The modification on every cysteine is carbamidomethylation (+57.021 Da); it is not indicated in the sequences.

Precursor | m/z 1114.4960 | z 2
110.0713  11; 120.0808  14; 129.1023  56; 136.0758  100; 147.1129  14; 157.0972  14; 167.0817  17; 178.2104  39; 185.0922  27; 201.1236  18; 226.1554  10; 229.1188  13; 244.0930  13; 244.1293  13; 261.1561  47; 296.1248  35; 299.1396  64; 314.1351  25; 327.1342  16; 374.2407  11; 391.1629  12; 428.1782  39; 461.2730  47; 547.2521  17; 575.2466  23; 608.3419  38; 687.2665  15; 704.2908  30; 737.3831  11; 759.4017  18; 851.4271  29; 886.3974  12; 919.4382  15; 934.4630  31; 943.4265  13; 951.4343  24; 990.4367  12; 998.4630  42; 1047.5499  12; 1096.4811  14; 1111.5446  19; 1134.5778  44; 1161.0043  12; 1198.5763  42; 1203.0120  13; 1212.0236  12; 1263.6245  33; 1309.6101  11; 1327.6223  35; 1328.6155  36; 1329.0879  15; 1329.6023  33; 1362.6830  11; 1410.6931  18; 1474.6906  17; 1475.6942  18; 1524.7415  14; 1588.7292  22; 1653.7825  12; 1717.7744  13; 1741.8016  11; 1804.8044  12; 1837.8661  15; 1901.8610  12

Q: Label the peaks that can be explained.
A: immonium F at 120.0808 | y1-H2O at 129.1023 | immonium Y at 136.0758 | y1 at 147.1129 | int PS-CO at 157.0972 | int PS-H2O at 167.0817 | int PS at 185.0922 | int SI at 201.1236 | int EN at 244.0930 | y2-NH3 at 244.1293 | y2 at 261.1561 | int PSE-H2O at 296.1248 | a2 at 299.1396 | int PSE at 314.1351 | b2 at 327.1342 | y3 at 374.2407 | int ENF at 391.1629 | int PSEN at 428.1782 | y4 at 461.2730 | int PSENF at 575.2466 | y5 at 608.3419 | int PSENFE at 704.2908 | y6 at 737.3831 | y7 at 851.4271 | y16-CH4SO++ at 919.4382 | y8-CH4SO at 934.4630 | y16++ at 951.4343 | y8 at 998.4630 | y9-CH4SO at 1047.5499 | y9 at 1111.5446 | y10-CH4SO at 1134.5778 | y10 at 1198.5763 | y11-CH4SO at 1263.6245 | y11-H2O at 1309.6101 | y11 at 1327.6223 | y11 M+1 at 1328.6155 | y11 M+2 at 1329.6023 | y12-CH4SO at 1410.6931 | y12 at 1474.6906 | y12 M+1 at 1475.6942 | y13-CH4SO at 1524.7415 | y13 at 1588.7292 | y14-CH4SO at 1653.7825 | y14 at 1717.7744 | y15 at 1804.8044 | y16-CH4SO at 1837.8661 | y16 at 1901.8610

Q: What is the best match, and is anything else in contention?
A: YYPSENFESIM[+15.9949]NEFSLNK
Posterior probability: 0.99
Other contenders: none found

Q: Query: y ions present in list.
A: y1, y2, y3, y4, y5, y6, y7, y8, y9, y10, y11, y12, y13, y14, y15 and y16.

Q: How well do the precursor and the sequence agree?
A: Taking 1114.4963 as the calculated m/z, the error equals -0.2 ppm.